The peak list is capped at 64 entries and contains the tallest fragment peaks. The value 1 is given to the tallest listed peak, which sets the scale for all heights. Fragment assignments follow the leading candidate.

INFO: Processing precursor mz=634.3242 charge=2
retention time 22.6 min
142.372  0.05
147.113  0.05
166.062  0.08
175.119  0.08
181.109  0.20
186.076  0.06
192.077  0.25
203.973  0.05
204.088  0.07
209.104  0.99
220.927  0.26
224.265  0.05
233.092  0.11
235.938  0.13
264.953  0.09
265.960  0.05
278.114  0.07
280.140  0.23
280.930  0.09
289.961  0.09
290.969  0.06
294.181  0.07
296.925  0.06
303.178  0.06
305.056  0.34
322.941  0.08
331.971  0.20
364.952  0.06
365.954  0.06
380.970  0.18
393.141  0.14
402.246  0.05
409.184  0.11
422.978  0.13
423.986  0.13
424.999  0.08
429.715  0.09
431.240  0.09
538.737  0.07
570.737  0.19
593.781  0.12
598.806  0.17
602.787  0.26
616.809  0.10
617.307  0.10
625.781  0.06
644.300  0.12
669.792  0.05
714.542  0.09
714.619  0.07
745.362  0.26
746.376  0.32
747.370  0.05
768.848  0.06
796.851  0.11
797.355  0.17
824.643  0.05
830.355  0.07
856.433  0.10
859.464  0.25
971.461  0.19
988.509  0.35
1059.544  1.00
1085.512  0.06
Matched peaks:
m/z 175.119: y1
m/z 181.109: a2
m/z 209.104: b2
m/z 280.140: b3
m/z 303.178: y2
m/z 402.246: y3
m/z 409.184: b4
m/z 598.806: y10^2+
m/z 746.376: y6
m/z 859.464: y7
m/z 988.509: y8
m/z 1059.544: y9
Candidates: {"AHAELSQEVQR": "99%"}
PTMs: none; Chemical formula: C52H86N18O19; Calculated monoisotopic mass: 1266.6317 Da; Precursor mass error: +1.7 ppm; Intensity explained: 40%; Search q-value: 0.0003; Order not fixed by the main ion series: S6-E8

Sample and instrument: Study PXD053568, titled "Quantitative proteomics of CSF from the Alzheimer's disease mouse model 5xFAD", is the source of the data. In terms of species, the sample is from Mus musculus. Experimental condition: material: cerebrospinal fluid. Cleaved with trypsin. Setup: Q Exactive HF, HCD.